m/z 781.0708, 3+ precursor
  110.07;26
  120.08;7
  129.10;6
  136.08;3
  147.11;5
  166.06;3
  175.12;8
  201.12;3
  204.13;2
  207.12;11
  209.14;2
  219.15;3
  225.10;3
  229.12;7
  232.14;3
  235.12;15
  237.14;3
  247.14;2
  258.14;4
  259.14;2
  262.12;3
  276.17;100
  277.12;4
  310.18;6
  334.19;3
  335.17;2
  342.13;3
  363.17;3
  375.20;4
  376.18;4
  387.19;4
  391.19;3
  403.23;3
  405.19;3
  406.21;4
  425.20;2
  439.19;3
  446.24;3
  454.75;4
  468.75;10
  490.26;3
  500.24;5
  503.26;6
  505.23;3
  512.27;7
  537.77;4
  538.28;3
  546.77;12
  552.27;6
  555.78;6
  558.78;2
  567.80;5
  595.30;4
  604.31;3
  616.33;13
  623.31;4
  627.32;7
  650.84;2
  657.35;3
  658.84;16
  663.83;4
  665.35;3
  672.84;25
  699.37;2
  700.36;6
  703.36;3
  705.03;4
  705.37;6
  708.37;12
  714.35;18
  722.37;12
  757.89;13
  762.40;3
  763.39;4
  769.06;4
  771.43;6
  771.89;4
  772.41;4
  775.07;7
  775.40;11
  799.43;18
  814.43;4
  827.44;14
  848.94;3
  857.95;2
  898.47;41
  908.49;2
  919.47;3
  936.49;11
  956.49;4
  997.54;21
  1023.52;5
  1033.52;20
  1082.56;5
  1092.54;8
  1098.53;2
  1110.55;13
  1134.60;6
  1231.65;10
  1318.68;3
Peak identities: 175.12 [y1 +R], 276.17 [y2 +T], 391.19 [y3 +D], 490.26 [y4 +V], 627.32 [y5 +H], 714.35 [y6 +S], 827.44 [y7 +L], 898.47 [y8 +A], 997.54 [y9 +V], 1134.60 [y10 +H], 567.80 [y10²⁺], 1231.65 [y11 +P], 616.33 [y11²⁺], 1318.68 [y12 +S], 703.36 [y13²⁺ +S], 771.89 [y14²⁺ +H], 705.03 [y19³⁺], 229.12 [b2 +LD], 500.24 [b4 +RD], 700.36 [b6 +SL], 799.43 [b7 +V], 936.49 [b8 +H], 468.75 [b8²⁺], 1023.52 [b9 +S], 512.27 [b9²⁺], 1110.55 [b10 +S], 555.78 [b10²⁺], 604.31 [b11²⁺ +P], 672.84 [b12²⁺ +H], 722.37 [b13²⁺ +V], 757.89 [b14²⁺ +A], 814.43 [b15²⁺ +L], 857.95 [b16²⁺ +S], 1033.52 [b19²⁺ +HVD], 259.14 [y2-NH3], 650.84 [y12-H2O²⁺], 919.47 [b8-NH3], 503.26 [b9-H2O²⁺], 1092.54 [b10-H2O], 546.77 [b10-H2O²⁺], 595.30 [b11-H2O²⁺], 663.83 [b12-H2O²⁺], 848.94 [b16-H2O²⁺], 201.12 [a2], 771.43 [a7], 908.49 [a8], 1082.56 [a10], 775.07 [p-H2O³⁺], 775.40 [p-NH3³⁺], 207.12 [internal PH-CO], 209.14 [internal VH-CO], 225.10 [internal HS], 235.12 [internal PH], 237.14 [internal VH], 334.19 [internal PHV], 439.19 [internal SHVD], 110.07 [imm. H], 705.37 [y19³⁺ M+1]
Proposed peptide: LDRDSLVHSSPHVALSHVDTR, probability 0.99
PTMs: none
Matched intensity: 77%
Observed mass: 2340.191 Da
Order taken from the database: L1-D2, R3-D4, S5-L6

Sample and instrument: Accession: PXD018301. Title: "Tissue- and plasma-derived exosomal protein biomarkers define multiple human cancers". Species in the dataset: Homo sapiens and Mus musculus. Recorded for this sample: strain: 4T1 (breast cancer cell line); material: exosomes from cell culture supernatant; extract: sequential ultracentrifugation, tryptic digest. The protease used was trypsin. Fragmentation was done with HCD.